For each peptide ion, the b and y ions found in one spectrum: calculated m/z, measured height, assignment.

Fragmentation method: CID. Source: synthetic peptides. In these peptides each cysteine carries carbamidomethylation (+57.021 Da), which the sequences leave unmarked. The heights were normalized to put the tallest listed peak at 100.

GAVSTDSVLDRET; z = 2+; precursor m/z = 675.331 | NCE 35
228.1343  5 b3
249.1081  2 y2
315.1663  4 b4
405.2092  10 y3
410.2140  1 y7^2+
416.2140  2 b5
518.2513  1 y9^2+
520.2361  27 y4
531.2409  10 b6
551.2804  18 b11^2+
561.7673  5 y10^2+
611.3015  16 y11^2+
615.8017  100 b12^2+
618.2729  11 b7
633.3203  37 y5
646.8201  5 y12^2+
717.3414  13 b8
732.3887  7 y6
819.4207  17 y7
830.4254  15 b9
934.4476  13 y8
945.4524  9 b10
1035.4952  9 y9
1101.5535  19 b11
1122.5273  17 y10
1230.5961  3 b12

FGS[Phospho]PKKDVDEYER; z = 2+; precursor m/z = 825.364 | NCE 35
372.0955  6 b3
467.2249  11 y3
469.1483  2 b4
470.2204  1 b8^2+
527.7339  9 b9^2+
591.2935  6 y9^2+
596.2675  44 y4
597.2432  12 b5
639.8199  100 y10^2+
711.2944  9 y5
723.3190  11 y11^2+
725.3382  17 b6
738.3082  3 b12^2+
751.8298  4 y12^2+
810.3629  16 y6
840.3652  5 b7
925.3898  30 y7
939.4335  2 b8
1053.4847  29 y8
1054.4604  27 b9
1181.5797  2 y9
1183.5031  3 b10
1278.6324  10 y10
1346.5664  1 b11
1475.6090  5 b12

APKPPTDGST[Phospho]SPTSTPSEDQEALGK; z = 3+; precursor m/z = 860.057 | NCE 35
297.1921  2 b3
317.2183  1 y3
388.2554  3 y4
488.7327  2 y9^2+
517.2980  2 y5
537.2591  31 y10^2+
587.7830  8 y11^2+
592.3453  2 b6
631.2990  2 y12^2+
645.3566  6 y6
659.2897  5 b13^2+
681.8228  2 y13^2+
702.8058  1 b14^2+
707.3723  1 b7
730.3492  22 y14^2+
753.3296  9 b15^2+
760.3835  6 y7
764.3937  1 b8
773.8652  6 y15^2+
801.8560  4 b16^2+
845.3720  2 b17^2+
851.4258  8 b9
889.4261  4 y8
909.8933  2 b18^2+
967.4068  2 b19^2+
976.4582  7 y9
1032.4398  3 b10
1073.5110  100 y10
1092.9626  1 y21^2+
1119.4718  9 b11
1131.4760  2 b22^2+
1141.4890  8 y22^2+
1174.5586  11 y11
1261.5907  6 y12
1317.5723  2 b13
1362.6383  2 y13
1459.6910  2 y14
1505.6520  4 b15

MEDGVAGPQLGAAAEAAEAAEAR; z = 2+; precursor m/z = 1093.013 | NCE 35
375.1987  7 y3
376.1173  3 b3
433.1388  2 b4
446.2358  6 y4
517.2729  11 y5
532.2072  5 b5
603.2443  9 b6
646.3155  15 y6
660.2657  6 b7
717.3526  19 y7
757.3185  1 b8
763.3839  7 y16^2+
788.3897  28 y8
791.8947  8 y17^2+
827.4132  22 y18^2+
876.9474  7 y19^2+
885.3771  7 b9
917.4323  27 y9
962.9716  17 y21^2+
988.4694  32 y10
998.4612  30 b10
1027.4929  3 y22^2+
1055.4827  8 b11
1059.5065  37 y11
1126.5198  9 b12
1130.5437  21 y12
1187.5651  100 y13
1197.5569  13 b13
1268.5940  8 b14
1300.6492  26 y14
1397.6366  11 b15
1428.7078  2 y15
1468.6737  5 b16
1525.7605  46 y16
1539.7108  6 b17
1582.7820  62 y17
1653.8191  40 y18
1668.7534  7 b18
1739.7905  4 b19
1810.8276  5 b20
1939.8702  4 b21

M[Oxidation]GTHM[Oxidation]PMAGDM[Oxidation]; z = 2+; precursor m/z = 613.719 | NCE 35
205.0641  2 b2
281.0802  6 y2
338.1017  6 y3
409.1388  12 y4
443.1707  6 b4
445.1719  2 b8^2+
473.6826  3 b9^2+
511.6906  5 y9^2+
531.1961  100 b10^2+
540.1793  14 y5
590.2061  29 b5
637.2320  20 y6
784.2674  9 y7
818.2994  12 b7
889.3365  11 b8
921.3263  2 y8
946.3580  9 b9
1061.3849  22 b10
1079.3955  2 y10

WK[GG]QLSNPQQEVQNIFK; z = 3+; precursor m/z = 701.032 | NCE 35
294.1812  8 y2
374.7213  1 y6^2+
407.2653  2 y3
429.2245  3 b2
484.7511  3 b7^2+
503.2718  4 y8^2+
521.3082  10 y4
548.7803  8 b8^2+
557.2831  4 b3
612.8096  9 b9^2+
615.8275  100 y10^2+
649.3668  14 y5
670.3671  6 b4
672.8489  9 y11^2+
677.3309  9 b10^2+
716.3650  3 y12^2+
726.8651  5 b11^2+
748.4352  15 y6
757.3992  8 b5
772.9070  4 y13^2+
790.8944  8 b12^2+
836.9363  7 y14^2+
847.9159  2 b13^2+
871.4421  34 b6
877.4778  17 y7
904.4579  10 b14^2+
977.9921  15 b15^2+
1005.5364  18 y8
1096.5535  3 b8
1230.6477  1 y10